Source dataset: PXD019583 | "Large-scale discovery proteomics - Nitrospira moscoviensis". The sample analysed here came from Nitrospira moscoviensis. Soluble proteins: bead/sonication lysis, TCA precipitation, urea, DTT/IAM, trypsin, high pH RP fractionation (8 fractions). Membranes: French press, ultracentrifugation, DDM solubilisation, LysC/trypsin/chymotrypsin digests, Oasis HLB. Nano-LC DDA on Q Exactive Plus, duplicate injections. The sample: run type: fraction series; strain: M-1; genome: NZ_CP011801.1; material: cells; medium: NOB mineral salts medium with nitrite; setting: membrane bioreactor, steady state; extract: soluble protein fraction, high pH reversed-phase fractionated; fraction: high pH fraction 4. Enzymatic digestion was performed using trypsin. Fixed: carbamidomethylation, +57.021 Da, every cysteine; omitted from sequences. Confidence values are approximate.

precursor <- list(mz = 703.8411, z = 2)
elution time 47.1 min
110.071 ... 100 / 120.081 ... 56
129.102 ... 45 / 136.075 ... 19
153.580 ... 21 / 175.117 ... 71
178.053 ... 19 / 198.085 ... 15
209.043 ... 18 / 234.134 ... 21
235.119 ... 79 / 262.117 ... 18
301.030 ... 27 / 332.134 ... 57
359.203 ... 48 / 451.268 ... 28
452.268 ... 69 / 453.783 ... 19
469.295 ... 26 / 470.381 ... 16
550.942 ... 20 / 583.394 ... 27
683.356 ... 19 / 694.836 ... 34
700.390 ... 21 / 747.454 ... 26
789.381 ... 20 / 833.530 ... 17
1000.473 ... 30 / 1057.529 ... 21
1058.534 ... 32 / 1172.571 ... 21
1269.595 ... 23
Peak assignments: y1 +R (175.117); y3 +SP (359.203); y6 +LID (700.390); y9 +GNW (1057.529); y10 +D (1172.571); b2 +HP (235.119); b3-H2O (332.134); prec-H2O²⁺ (694.836); H immonium (110.071)
Candidate sequences:
* HPDGNWLIDSPR - 90%
Chemical formula: C62H91N19O19
Monoisotopic mass: 1405.6739 Da
Error: -4.4 ppm
Share of listed intensity explained: 42%
Backbone bonds with an ion: 5 of 11
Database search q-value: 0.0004
Taxon: Nitrospira moscoviensis